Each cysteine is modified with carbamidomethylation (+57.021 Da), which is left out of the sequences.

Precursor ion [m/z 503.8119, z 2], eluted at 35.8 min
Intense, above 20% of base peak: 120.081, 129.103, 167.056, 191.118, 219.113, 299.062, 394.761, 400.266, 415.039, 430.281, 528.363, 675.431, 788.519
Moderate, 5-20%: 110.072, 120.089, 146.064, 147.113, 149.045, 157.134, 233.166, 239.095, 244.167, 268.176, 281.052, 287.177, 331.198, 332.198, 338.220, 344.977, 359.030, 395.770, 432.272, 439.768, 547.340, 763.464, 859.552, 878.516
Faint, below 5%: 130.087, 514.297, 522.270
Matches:
* FALFKRPK - secure, 99%
Mods: none
Molecular formula: C50H79N13O9
Share of listed intensity explained: 66%
Bonds covered: 7 of 7
Protein: E3 ubiquitin-protein ligase pellino homolog 1 (PELI1, Q96FA3)
Species: Homo sapiens
Observed mass: 1005.609 Da
Assigned peaks:
* 120.08 = Imm-F
* 129.10 = y1-H2O
* 130.09 = y1-NH3
* 147.11 = y1
* 191.12 = a2
* 219.11 = b2
* 244.17 = y2
* 332.20 = b3
* 338.22 = y5++
* 394.76 = y6++
* 400.27 = y3
* 430.28 = y7++
* 432.27 = int. FKR
* 528.36 = y4
* 675.43 = y5
* 763.46 = b6
* 788.52 = y6
* 859.55 = y7

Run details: Source organism: Homo sapiens. Proteolytic enzyme: trypsin. The fragmentation method was HCD.